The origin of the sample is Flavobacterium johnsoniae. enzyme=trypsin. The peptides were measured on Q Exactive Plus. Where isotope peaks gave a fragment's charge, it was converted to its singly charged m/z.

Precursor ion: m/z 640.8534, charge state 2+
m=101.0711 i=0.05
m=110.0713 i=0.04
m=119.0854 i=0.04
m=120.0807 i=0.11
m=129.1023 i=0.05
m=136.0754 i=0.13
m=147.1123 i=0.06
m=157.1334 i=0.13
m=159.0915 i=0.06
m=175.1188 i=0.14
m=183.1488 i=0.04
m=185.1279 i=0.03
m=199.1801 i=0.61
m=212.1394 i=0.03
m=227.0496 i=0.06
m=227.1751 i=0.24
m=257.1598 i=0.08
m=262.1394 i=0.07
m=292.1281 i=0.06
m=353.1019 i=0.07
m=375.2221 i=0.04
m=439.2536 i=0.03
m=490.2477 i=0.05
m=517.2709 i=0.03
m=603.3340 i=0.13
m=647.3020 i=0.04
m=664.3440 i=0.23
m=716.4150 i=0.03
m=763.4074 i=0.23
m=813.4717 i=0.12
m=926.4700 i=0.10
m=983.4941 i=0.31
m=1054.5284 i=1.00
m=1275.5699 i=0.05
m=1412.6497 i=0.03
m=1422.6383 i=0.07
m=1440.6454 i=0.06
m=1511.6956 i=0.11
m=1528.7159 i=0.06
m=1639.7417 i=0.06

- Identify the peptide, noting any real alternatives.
  LIAGYVFNLDR (confidence 99%)

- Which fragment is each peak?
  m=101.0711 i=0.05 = unknown
m=110.0713 i=0.04 = unknown
m=119.0854 i=0.04 = unknown
m=120.0807 i=0.11 = immonium F
m=129.1023 i=0.05 = unknown
m=136.0754 i=0.13 = immonium Y
m=147.1123 i=0.06 = unknown
m=157.1334 i=0.13 = internal-IA-CO
m=159.0915 i=0.06 = unknown
m=175.1188 i=0.14 = y1
m=183.1488 i=0.04 = unknown
m=185.1279 i=0.03 = internal-IA
m=199.1801 i=0.61 = a2
m=212.1394 i=0.03 = unknown
m=227.0496 i=0.06 = unknown
m=227.1751 i=0.24 = b2
m=257.1598 i=0.08 = unknown
m=262.1394 i=0.07 = unknown
m=292.1281 i=0.06 = internal-AGY
m=353.1019 i=0.07 = unknown
m=375.2221 i=0.04 = unknown
m=439.2536 i=0.03 = unknown
m=490.2477 i=0.05 = unknown
m=517.2709 i=0.03 = y4
m=603.3340 i=0.13 = unknown
m=647.3020 i=0.04 = unknown
m=664.3440 i=0.23 = y5
m=716.4150 i=0.03 = unknown
m=763.4074 i=0.23 = y6
m=813.4717 i=0.12 = unknown
m=926.4700 i=0.10 = y7
m=983.4941 i=0.31 = y8
m=1054.5284 i=1.00 = y9
m=1275.5699 i=0.05 = unknown
m=1412.6497 i=0.03 = unknown
m=1422.6383 i=0.07 = unknown
m=1440.6454 i=0.06 = unknown
m=1511.6956 i=0.11 = unknown
m=1528.7159 i=0.06 = unknown
m=1639.7417 i=0.06 = unknown